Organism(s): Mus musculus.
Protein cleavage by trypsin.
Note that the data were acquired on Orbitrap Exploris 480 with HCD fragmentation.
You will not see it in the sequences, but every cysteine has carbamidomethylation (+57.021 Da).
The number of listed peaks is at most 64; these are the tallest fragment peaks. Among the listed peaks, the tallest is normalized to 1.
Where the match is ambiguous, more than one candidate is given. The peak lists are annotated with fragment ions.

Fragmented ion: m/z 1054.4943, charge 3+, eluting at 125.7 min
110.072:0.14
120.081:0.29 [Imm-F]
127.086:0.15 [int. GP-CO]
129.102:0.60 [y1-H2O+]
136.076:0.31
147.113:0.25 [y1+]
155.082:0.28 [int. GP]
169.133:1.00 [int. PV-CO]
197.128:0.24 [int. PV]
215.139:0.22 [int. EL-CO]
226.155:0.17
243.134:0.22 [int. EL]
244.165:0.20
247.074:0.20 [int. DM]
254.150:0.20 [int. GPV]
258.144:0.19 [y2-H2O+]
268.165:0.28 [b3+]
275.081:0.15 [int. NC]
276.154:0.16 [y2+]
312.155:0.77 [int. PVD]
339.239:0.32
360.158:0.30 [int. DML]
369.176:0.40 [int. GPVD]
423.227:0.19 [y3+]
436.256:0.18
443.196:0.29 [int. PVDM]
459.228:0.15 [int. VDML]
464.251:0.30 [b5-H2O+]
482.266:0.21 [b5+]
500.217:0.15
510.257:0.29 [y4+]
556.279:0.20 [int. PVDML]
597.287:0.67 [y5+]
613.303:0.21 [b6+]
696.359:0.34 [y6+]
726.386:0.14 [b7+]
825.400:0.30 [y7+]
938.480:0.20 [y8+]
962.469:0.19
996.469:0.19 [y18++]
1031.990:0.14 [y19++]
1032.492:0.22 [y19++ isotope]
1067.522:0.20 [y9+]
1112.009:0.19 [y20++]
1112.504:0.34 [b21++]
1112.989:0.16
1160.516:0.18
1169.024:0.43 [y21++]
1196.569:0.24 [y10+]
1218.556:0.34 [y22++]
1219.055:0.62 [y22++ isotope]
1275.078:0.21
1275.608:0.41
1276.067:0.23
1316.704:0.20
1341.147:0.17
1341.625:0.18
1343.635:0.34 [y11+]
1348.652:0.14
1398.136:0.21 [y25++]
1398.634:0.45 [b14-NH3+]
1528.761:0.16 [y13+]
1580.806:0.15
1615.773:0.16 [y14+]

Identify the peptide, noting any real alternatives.
LGPVDMLVNCAGTSMSGKFEELEVSSFEK - 99%